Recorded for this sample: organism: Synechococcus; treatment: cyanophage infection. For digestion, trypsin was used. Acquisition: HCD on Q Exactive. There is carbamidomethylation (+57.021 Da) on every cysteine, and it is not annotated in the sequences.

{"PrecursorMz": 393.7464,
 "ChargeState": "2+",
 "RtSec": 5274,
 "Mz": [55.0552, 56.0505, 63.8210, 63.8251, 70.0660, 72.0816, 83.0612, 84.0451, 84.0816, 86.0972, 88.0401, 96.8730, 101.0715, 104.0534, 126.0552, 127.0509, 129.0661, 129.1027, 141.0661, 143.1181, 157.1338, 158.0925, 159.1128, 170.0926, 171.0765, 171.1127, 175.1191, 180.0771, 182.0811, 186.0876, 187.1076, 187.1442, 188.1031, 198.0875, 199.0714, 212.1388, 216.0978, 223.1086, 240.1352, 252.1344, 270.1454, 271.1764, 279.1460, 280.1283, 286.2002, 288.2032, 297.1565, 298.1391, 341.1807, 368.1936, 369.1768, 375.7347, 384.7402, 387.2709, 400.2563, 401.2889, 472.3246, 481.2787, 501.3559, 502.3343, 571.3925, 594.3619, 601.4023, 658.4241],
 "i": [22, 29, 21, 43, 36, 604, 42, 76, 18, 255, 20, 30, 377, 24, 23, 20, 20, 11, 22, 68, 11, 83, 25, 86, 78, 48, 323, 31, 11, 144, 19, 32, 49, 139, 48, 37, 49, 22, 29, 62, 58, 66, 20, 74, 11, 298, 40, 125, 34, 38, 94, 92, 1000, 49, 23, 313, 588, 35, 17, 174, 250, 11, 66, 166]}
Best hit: QSVALLR
Posterior probability: 0.99
Molecular formula: C34H63N11O10; Theoretical neutral mass: 785.4759 Da; Mass error: +2.9 ppm; Explained intensity: 77%; Backbone bonds with an ion: 6 of 6; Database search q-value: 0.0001; Measured neutral mass: 785.478 Da
Interpreted peaks:
- imm(V), 72.0816
- imm(Q-NH3), 84.0451
- imm(L/I), 86.0972
- a1, 101.0715
- int VA-CO, 143.1181
- y1-NH3, 158.0925
- int SV-CO, 159.1128
- int VA, 171.1127
- y1, 175.1191
- int SV, 187.1076
- a2, 188.1031
- b2-H2O, 198.0875
- b2-NH3, 199.0714
- b2, 216.0978
- y2-NH3, 271.1764
- y5^2, 286.2002
- y2, 288.2032
- b3-H2O, 297.1565
- b3-NH3, 298.1391
- b4-H2O, 368.1936
- b4-NH3, 369.1768
- precursor-H2O^2, 384.7402
- y3, 401.2889
- y4, 472.3246
- b5-H2O, 481.2787
- y5, 571.3925
- b6-H2O, 594.3619
- y6, 658.4241